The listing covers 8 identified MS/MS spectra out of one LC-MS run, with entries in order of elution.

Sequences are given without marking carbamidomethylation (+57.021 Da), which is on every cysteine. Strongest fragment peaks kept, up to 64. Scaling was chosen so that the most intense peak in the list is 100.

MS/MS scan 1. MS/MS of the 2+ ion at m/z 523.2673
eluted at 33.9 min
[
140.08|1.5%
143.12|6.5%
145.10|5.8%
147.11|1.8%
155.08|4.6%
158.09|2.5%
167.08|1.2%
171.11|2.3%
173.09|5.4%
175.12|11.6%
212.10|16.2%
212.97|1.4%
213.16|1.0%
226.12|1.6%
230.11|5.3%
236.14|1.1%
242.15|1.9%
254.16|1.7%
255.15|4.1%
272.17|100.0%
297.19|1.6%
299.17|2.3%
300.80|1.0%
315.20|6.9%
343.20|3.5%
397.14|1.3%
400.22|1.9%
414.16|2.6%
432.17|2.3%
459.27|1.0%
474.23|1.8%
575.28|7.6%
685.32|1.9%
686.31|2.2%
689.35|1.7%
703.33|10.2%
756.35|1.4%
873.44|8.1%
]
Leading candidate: ATGLQTSDPR
ID confidence: 99%
Theoretical neutral mass: 1044.5200 Da; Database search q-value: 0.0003
Matched peaks: 175.12 [y1+], 272.17 [y2+], 474.23 [y4+], 575.28 [y5+], 703.33 [y6+], 873.44 [y8+], 173.09 [b2+], 230.11 [b3+], 343.20 [b4+], 158.09 [y1-NH3+], 254.16 [y2-H2O+], 255.15 [y2-NH3+], 685.32 [y6-H2O+], 686.31 [y6-NH3+], 155.08 [b2-H2O+], 212.10 [b3-H2O+], 756.35 [b8-H2O+], 145.10 [a2+], 315.20 [a4+], 143.12 [internal-GL-CO], 171.11 [internal-GL], 242.15 [internal-LQ], 299.17 [internal-GLQ], 400.22 [internal-TGLQ], 432.17 [internal-QTSD]

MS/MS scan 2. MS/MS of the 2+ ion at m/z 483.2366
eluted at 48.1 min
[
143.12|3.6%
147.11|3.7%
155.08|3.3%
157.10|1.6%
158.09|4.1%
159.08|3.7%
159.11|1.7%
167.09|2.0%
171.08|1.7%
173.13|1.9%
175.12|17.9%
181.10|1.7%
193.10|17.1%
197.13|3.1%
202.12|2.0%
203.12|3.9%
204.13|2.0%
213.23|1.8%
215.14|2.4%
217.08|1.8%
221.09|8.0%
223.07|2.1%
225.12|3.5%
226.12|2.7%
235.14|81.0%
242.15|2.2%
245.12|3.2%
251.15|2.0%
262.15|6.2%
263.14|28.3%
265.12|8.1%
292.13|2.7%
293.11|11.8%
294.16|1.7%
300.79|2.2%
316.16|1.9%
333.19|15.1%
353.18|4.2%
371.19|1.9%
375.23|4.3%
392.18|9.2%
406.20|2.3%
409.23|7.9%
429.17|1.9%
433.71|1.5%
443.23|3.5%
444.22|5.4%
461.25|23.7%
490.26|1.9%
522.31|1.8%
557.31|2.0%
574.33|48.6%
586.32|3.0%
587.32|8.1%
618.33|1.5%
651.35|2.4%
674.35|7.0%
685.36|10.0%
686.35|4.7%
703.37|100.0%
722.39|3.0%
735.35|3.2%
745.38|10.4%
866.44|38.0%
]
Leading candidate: GYASPDLSR
ID confidence: 99%
Theoretical neutral mass: 964.4614 Da; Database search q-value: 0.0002; Source protein: RAF proto-oncogene serine/threonine-protein kinase (Raf1, P11345)
Matched peaks: 175.12 [y1+], 262.15 [y2+], 375.23 [y3+], 490.26 [y4+], 587.32 [y5+], 294.16 [y5++], 674.35 [y6+], 745.38 [y7+], 221.09 [b2+], 292.13 [b3+], 158.09 [y1-NH3+], 245.12 [y2-NH3+], 193.10 [a2+]
Apparently also in the isolation window: VYELQASR, charge 2, m/z 483.26; its peaks: 263.14 [b2+], 333.19 [y3+], 392.18 [b3+], 461.25 [y4+], 574.33 [y5+], 703.37 [y6+], 866.44 [y7+]

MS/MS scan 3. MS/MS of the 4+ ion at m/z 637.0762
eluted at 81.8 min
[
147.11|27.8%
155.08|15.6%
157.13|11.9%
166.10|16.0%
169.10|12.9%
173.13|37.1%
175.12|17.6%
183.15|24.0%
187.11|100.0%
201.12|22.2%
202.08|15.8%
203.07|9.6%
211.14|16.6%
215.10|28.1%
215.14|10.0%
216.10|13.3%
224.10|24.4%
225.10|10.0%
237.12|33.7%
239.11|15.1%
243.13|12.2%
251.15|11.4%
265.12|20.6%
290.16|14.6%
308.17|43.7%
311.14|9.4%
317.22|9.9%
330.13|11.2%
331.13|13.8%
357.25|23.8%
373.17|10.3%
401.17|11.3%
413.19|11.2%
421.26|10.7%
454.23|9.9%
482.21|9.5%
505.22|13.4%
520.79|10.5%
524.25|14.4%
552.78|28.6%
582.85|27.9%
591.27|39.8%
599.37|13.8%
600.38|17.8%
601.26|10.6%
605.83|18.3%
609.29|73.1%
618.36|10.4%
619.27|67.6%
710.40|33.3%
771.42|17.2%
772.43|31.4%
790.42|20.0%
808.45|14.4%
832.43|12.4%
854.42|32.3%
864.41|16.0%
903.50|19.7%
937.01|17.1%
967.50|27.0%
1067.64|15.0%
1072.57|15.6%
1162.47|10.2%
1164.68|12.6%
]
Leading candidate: DVDSQQPLQDPVGRPIMHQSGIK
ID confidence: 90%
Theoretical neutral mass: 2544.2755 Da; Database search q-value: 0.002; Source protein: aldehyde oxidase (Aox3, A0A8I5ZQJ3)
Matched peaks: 147.11 [y1+], 317.22 [y3+], 710.40 [y13++], 937.01 [y17++], 215.10 [b2+], 330.13 [b3+], 187.11 [a2+]

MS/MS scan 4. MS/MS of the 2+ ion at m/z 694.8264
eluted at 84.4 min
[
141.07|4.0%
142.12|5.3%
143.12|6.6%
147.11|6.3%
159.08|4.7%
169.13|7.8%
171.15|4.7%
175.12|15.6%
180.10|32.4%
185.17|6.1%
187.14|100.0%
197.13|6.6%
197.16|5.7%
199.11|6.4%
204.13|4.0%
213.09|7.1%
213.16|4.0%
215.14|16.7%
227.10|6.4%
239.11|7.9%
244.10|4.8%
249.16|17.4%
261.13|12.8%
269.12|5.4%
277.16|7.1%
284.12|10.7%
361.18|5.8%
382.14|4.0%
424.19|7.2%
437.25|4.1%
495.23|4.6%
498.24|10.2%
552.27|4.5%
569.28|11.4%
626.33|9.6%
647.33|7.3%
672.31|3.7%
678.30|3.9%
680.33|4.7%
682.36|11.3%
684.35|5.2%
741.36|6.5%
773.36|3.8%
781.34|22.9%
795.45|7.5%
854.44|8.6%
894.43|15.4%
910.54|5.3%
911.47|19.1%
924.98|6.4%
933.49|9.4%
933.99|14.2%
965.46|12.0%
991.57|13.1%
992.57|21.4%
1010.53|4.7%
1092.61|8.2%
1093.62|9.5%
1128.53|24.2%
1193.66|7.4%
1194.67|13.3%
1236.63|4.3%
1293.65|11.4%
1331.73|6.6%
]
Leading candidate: LM[+15.9949]YAIGGDDYVR
ID confidence: 99%
Theoretical neutral mass: 1387.6442 Da; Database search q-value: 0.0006; Source protein: Prenylcysteine oxidase 1 (Pcyox1, Q99ML5)
Matched peaks: 175.12 [y1+], 437.25 [y3+], 781.34 [y7+], 894.43 [y8+], 965.46 [y9+], 1128.53 [y10+], 261.13 [b2+], 424.19 [b3+], 495.23 [b4+], 197.13 [b2-CH4SO+]
Apparently also in the isolation window: TITGFQTHTTPVLLAHGER, charge 3, m/z 693.71; its peaks: 215.14 [b2+], 361.18 [y3+], 498.24 [y4+], 569.28 [y5+], 682.36 [y6+], 795.45 [y7+], 991.57 [y9+], 1092.61 [y10+], 1193.66 [y11+]

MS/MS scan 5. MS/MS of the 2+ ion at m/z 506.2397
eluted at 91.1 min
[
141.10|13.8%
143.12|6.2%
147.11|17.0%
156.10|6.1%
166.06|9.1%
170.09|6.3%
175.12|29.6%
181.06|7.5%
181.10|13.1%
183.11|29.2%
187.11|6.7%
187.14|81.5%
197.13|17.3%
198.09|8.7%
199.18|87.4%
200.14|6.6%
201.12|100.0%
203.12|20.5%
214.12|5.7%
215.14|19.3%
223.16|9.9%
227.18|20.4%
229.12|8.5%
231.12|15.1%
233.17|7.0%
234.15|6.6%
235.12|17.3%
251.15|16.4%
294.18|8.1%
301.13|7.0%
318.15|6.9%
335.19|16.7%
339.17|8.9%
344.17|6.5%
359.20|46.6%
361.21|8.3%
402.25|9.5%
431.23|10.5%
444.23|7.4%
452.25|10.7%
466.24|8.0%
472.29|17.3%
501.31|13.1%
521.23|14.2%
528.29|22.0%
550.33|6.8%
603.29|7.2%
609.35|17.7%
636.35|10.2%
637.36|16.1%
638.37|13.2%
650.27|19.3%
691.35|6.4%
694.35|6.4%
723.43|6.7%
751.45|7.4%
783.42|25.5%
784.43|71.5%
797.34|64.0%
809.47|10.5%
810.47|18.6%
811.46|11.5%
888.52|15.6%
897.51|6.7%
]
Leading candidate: TLFECWR
ID confidence: 98%
Theoretical neutral mass: 1010.4644 Da; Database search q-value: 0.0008; Source protein: Aldehyde oxidase 1 (Aox1, Q9Z0U5)
Matched peaks: 175.12 [y1+], 521.23 [y3+], 650.27 [y4+], 797.34 [y5+], 215.14 [b2+], 344.17 [y2-NH3+], 197.13 [b2-H2O+], 187.14 [a2+]

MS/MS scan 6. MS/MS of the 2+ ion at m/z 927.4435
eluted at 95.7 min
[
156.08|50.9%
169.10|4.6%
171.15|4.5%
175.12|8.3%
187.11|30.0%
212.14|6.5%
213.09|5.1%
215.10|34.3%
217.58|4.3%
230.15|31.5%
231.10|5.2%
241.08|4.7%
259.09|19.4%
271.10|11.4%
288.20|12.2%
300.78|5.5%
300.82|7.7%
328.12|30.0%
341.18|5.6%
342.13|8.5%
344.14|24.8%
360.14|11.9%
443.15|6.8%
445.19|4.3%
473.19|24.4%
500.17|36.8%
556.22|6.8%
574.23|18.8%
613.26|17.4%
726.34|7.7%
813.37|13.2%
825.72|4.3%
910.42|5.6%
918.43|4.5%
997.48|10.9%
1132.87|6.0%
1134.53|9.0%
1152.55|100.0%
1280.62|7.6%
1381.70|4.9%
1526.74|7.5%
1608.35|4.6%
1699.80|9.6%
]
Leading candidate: DVEETKPELSLLGDGDH
ID confidence: 99%
Theoretical neutral mass: 1852.8691 Da; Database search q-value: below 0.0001; Source protein: Isoamyl acetate-hydrolyzing esterase 1 homolog (Iah1, Q711G3)
Matched peaks: 156.08 [y1+], 271.10 [y2+], 328.12 [y3+], 443.15 [y4+], 500.17 [y5+], 613.26 [y6+], 726.34 [y7+], 813.37 [y8+], 1152.55 [y11+], 1381.70 [y13+], 215.10 [b2+], 344.14 [b3+], 473.19 [b4+], 574.23 [b5+], 1526.74 [b14+], 1134.53 [y11-H2O+], 556.22 [b5-H2O+], 910.42 [b8-H2O+], 187.11 [a2+], 445.19 [a4+], 918.43 [p-H2O++], 212.14 [internal-TK-H2O], 213.09 [internal-ET-H2O], 230.15 [internal-TK], 231.10 [internal-ET], 241.08 [internal-EE-H2O], 259.09 [internal-EE], 342.13 [internal-EET-H2O], 360.14 [internal-EET]

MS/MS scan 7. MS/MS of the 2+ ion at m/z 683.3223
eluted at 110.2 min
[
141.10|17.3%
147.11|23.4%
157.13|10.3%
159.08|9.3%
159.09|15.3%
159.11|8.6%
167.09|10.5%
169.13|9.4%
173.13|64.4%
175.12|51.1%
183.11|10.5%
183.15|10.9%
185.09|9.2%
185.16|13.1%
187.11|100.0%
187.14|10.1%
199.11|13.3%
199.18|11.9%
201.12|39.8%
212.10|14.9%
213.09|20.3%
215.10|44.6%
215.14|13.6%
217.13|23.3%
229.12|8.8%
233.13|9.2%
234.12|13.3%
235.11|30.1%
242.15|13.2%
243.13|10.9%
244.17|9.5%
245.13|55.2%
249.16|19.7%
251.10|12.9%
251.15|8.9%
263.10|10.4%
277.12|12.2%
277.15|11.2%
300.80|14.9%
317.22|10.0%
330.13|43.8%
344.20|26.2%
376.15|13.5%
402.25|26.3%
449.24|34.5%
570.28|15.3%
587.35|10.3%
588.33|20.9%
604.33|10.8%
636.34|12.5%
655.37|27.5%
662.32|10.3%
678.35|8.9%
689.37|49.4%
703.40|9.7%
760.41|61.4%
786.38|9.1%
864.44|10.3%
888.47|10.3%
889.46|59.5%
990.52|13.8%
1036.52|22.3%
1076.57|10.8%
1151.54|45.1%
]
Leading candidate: DVDFEATWGAVR
ID confidence: 90%
Theoretical neutral mass: 1364.6361 Da; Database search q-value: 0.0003; Source protein: Uricase (Uox, P09118)
Matched peaks: 175.12 [y1+], 402.25 [y4+], 588.33 [y5+], 689.37 [y6+], 760.41 [y7+], 889.46 [y8+], 1036.52 [y9+], 1151.54 [y10+], 215.10 [b2+], 330.13 [b3+], 187.11 [a2+], 159.09 [immonium W]

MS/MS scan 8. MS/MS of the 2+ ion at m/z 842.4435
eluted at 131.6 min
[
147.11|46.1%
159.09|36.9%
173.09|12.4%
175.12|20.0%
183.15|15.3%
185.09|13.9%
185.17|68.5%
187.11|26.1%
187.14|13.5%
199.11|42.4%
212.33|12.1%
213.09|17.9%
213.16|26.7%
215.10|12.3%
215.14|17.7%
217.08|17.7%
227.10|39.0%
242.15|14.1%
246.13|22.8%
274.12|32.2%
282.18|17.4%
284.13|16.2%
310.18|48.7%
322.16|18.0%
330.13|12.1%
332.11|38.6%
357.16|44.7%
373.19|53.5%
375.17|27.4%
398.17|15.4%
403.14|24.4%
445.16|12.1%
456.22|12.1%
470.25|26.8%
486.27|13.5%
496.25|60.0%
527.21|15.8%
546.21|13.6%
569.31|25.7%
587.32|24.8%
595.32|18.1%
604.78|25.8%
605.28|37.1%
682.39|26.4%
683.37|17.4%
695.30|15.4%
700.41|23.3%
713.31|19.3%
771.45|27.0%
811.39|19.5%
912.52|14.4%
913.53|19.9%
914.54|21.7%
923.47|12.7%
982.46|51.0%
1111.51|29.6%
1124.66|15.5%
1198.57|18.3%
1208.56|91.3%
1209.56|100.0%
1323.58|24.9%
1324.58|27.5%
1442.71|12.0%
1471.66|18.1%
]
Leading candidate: KLYDQLLQFMEQK
ID confidence: 90%
Theoretical neutral mass: 1682.8702 Da; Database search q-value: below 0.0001; Source protein: Acyl-CoA dehydrogenase family, member 10 (Acad10, A0ABZ3NNP8)
Matched peaks: 147.11 [y1+], 923.47 [y7+], 1442.71 [y11+]
Apparently also in the isolation window: LVCLTLATDDVDPEGNESVWYK, charge 3, m/z 842.07; its peaks: 213.16 [b2+], 310.18 [y2+], 373.19 [b3+], 486.27 [b4+], 496.25 [y3+], 587.32 [b5+], 595.32 [y4+], 700.41 [b6+], 771.45 [b7+], 811.39 [y6+], 982.46 [y8+], 1111.51 [y9+], 1208.56 [y10+], 1323.58 [y11+]

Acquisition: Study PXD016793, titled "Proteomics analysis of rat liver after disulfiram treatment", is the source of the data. Source organism: Rattus norvegicus. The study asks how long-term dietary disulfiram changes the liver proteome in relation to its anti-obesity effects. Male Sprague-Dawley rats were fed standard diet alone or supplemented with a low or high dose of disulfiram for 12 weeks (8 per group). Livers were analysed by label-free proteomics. The sample: strain: Sprague-Dawley; material: liver; treatment: none (standard diet alone); dose: 0 mg/kg body weight; medium: standard diet; time: 12 weeks. Protease used: trypsin. Measured on Q Exactive (HCD).